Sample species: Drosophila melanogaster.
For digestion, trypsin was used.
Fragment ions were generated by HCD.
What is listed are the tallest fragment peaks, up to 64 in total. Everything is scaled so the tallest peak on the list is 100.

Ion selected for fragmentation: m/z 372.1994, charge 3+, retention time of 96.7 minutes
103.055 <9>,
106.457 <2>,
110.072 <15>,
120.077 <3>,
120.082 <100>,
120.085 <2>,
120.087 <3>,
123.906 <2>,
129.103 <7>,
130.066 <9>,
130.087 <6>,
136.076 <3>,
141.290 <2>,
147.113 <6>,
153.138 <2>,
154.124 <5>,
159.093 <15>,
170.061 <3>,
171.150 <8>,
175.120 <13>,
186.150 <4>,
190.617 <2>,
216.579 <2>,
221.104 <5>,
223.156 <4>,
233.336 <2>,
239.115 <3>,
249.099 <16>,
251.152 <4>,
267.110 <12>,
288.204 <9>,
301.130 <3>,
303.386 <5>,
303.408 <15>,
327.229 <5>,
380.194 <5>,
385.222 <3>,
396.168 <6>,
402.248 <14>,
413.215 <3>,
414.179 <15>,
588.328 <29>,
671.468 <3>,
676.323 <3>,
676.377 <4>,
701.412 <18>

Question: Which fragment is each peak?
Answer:
m/z 110.072: immonium H
m/z 120.082: immonium F
m/z 159.093: immonium W
m/z 175.120: y1
m/z 223.156: HI-CO internal
m/z 239.115: EH-CO internal
m/z 249.099: EH-H2O internal
m/z 251.152: HI internal
m/z 267.110: EH internal
m/z 288.204: y2
m/z 301.130: WN internal
m/z 380.194: EHI internal
m/z 385.222: y3-NH3
m/z 396.168: b3-H2O
m/z 402.248: y3
m/z 414.179: b3
m/z 588.328: y4
m/z 701.412: y5

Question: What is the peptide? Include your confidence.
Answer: FEHIWNLR (99%)

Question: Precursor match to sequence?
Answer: The error is +3.9 ppm, given a calculated m/z of 372.1979.

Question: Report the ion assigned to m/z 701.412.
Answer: Ion y5 is the peak at m/z 701.412: the last 5 residues (IWNLR), charge 1+.